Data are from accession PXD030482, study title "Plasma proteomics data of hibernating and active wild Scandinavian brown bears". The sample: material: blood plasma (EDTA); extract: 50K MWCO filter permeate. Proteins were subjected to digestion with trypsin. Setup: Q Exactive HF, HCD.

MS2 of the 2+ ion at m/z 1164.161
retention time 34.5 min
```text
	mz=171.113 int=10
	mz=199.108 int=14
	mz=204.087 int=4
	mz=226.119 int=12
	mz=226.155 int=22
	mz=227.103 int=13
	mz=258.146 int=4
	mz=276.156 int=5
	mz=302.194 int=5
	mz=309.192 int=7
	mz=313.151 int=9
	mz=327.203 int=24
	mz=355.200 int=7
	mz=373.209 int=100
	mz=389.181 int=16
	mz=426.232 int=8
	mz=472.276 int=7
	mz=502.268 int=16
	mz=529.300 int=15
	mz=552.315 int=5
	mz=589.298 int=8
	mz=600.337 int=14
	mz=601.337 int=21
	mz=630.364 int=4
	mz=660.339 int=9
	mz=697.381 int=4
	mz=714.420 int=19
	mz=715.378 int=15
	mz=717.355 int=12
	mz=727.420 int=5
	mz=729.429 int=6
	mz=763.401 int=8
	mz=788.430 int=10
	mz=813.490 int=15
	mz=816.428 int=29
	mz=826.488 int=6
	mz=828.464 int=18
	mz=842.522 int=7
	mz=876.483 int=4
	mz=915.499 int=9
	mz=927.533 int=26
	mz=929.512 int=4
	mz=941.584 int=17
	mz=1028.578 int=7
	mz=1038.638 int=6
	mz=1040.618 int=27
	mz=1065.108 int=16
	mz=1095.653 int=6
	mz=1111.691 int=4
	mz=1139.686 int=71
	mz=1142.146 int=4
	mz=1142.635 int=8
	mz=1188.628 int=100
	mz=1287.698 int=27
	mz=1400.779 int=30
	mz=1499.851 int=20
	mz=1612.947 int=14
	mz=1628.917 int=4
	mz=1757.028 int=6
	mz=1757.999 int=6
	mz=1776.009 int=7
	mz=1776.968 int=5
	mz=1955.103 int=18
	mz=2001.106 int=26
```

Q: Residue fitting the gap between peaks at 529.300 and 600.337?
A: For a gap of 71.037, the match is alanine (A), with residue mass 71.037.

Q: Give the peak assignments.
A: a(2) 171.113, b(2) 199.108, internal PQ 226.119, internal PK 226.155, internal PE 227.103, y(2)-H2O 258.146, y(2) 276.156, b(3)-H2O 309.192, internal PSQ 313.151, b(3) 327.203, y(3)-H2O 355.200, y(3) 373.209, internal PQY 389.181, y(4) 472.276, internal PQYL 502.268, y(5) 529.300, b(5) 552.315, internal PSQLY 589.298, y(6) 600.337, internal PQYLV 601.337, internal PSQLYA 660.339, internal PQYLVL 714.420, b(6) 715.378, internal PKPQYL 727.420, y(7) 763.401, b(7) 828.464, y(8) 876.483, b(8) 927.533, b(9) 1040.618, y(19)^2+ 1065.108, a(10) 1111.691, b(10) 1139.686, y(11) 1188.628, y(12) 1287.698, y(13) 1400.779, y(14) 1499.851, y(15) 1612.947, y(16)-H2O 1757.999, y(16) 1776.009, b(18) 1955.103, y(18) 2001.106

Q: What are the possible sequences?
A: TPKPQYLVLVPSQLYAGVPEK, high, 99%

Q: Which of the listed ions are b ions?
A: b2, b3, b5, b6, b7, b8, b9, b10 and b18.

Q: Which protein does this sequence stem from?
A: Pregnancy zone protein-like (A0A452R6M1, Ursus americanus), residues 25 to 45; the same sequence is also encoded elsewhere (other genes: 7).

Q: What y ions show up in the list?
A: y2, y3, y4, y5, y6, y7, y8, y11, y12, y13, y14, y15, y16, y18 and y19.

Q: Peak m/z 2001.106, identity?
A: The signal at m/z 2001.106 is annotated y(18): the last 18 residues (PQYLVLVPSQLYAGVPEK), charge 1+.